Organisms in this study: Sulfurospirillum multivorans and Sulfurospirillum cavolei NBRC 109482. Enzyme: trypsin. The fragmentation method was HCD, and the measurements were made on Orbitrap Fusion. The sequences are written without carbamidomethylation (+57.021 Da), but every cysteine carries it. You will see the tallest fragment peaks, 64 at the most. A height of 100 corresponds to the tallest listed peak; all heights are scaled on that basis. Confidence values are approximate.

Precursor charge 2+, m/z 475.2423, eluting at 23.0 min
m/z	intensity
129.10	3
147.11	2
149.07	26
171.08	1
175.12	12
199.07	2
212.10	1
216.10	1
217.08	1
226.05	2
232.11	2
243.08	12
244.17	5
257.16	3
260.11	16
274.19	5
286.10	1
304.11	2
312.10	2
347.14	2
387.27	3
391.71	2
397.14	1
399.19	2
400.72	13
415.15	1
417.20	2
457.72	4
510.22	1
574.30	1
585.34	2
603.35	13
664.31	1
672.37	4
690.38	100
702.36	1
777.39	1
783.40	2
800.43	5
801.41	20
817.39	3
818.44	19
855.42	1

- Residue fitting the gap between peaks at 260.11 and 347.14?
  Subtraction gives 87.03, which matches the residue mass of serine (S) (87.03).

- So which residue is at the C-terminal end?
  R = arginine.

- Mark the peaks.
  175.12 → y1
274.19 → y2
387.27 → y3
603.35 → y5
690.38 → y6
818.44 → y7
260.11 → b2
347.14 → b3
257.16 → y2-17
585.34 → y5-18
672.37 → y6-18
800.43 → y7-18
801.41 → y7-17
400.72 → y7-18^2
243.08 → b2-17
232.11 → a2
199.07 → internal SE-18
216.10 → internal QS
217.08 → internal SE
286.10 → internal SES-18
304.11 → internal SES
417.20 → internal SESL

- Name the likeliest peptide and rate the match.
  MQSESLVR, 99%

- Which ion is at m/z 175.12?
  The peak at m/z 175.12 belongs to y1, i.e. the last residue (R), charge 1+.

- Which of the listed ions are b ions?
  b2 and b3.